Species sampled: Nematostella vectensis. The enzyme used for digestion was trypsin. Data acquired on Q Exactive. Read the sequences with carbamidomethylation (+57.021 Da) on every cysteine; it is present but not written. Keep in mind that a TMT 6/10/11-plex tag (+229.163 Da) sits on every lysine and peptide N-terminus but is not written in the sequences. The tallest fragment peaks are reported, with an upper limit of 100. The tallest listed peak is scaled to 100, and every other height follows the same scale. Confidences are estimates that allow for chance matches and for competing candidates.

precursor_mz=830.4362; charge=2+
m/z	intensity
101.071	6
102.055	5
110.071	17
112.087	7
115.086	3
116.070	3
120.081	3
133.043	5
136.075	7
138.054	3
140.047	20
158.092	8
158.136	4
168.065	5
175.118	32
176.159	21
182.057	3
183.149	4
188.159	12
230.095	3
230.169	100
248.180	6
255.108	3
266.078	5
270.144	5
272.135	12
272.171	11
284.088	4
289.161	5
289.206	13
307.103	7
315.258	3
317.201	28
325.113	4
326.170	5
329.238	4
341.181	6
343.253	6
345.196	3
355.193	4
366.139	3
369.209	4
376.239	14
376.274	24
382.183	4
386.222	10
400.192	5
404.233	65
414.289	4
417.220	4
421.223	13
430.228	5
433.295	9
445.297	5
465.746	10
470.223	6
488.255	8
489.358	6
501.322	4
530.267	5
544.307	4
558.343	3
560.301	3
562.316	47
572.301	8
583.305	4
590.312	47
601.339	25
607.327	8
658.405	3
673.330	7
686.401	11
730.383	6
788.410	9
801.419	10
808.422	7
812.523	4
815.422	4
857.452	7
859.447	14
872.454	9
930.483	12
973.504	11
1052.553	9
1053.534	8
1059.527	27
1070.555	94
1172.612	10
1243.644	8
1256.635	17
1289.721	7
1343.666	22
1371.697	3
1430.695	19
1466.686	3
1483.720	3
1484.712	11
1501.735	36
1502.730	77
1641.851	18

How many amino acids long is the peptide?
A total of 13 residues.

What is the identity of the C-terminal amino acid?
Arginine, i.e. R.

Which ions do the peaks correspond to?
101.071	Q immonium
102.055	E immonium
112.087	R-NH3 immonium
158.092	y1-NH3+
175.118	y1+
230.169	intact tag
270.144	PTA internal
272.135	y2-NH3+
289.161	y2+
289.206	a1+
317.201	b1+
341.181	PTAA internal
376.239	a2+
386.222	b2-H2O+
400.192	y3-NH3+
404.233	b2+
417.220	y3+
470.223	PTAAE internal
488.255	y4+
562.316	a3+
572.301	b3-H2O+
583.305	PTAAEL internal
590.312	b3+
601.339	y5+
730.383	y6+
788.410	b5+
801.419	y7+
859.447	b6+
872.454	y8+
930.483	b7+
973.504	y9+
1052.553	y10-H2O+
1053.534	y10-NH3+
1059.527	b8+
1070.555	y10+
1172.612	b9+
1243.644	b10+
1256.635	y11+
1343.666	y12+
1371.697	b11+

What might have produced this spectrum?
SSWPTAAELAQNR, confident

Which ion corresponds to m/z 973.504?
Peak at m/z 973.504, assigned y9+: the last 9 residues (TAAELAQNR), charge 1+.

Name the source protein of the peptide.
Voltage-dependent L-type calcium channel subunit alpha (NEMVEDRAFT_v1g88037, A7RNU9), residues 3 to 15.

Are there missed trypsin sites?
There are none.